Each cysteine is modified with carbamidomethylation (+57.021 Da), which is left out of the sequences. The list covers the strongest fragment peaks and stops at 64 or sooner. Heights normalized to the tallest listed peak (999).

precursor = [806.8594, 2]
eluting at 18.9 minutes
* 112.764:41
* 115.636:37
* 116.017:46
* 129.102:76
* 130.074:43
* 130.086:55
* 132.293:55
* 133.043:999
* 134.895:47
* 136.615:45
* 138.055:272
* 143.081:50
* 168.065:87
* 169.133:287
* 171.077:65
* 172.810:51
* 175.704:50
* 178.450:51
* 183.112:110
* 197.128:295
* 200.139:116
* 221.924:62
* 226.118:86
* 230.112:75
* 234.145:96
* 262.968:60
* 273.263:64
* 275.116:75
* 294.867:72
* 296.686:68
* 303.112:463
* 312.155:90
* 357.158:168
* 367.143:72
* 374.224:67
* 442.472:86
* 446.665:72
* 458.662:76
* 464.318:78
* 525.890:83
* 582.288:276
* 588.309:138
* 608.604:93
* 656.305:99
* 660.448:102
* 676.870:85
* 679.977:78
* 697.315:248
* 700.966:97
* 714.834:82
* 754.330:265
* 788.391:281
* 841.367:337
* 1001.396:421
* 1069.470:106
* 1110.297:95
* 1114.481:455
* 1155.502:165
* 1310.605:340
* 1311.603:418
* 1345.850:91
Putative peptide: AACPVLCSGN(+0.98)GQYSK
ID confidence: 0.99
Modified residues: deamidation on N10
Chemical formula: C66H105N19O24S2
Precursor error: +1.3 ppm
Explained intensity: 52%
Cleavages seen: 9 of 14
Neutral mass: 1611.704 Da
Residues whose order the peaks leave open: P4-V5, G11-Y13, S14-K15
Fragment annotation: 133.043 = C(cam) immonium, 303.112 = b3, 1114.481 = y10, 1001.396 = y9, 1311.603 = y12 isotope, 1310.605 = y12, 841.367 = y8, 582.288 = y5, 754.330 = y7, 697.315 = y6, 357.158 = int CPV, 234.145 = y2, 129.102 = y1-H2O, 275.116 = a3, 130.086 = y1-NH3, 143.081 = b2

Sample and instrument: Derived from Homo sapiens. Conditions of this sample: strain: MDA-MB-231; material: conditioned medium (secretome); method: SILAC, Q Exactive. Digested with trypsin. Precursors were fragmented using HCD.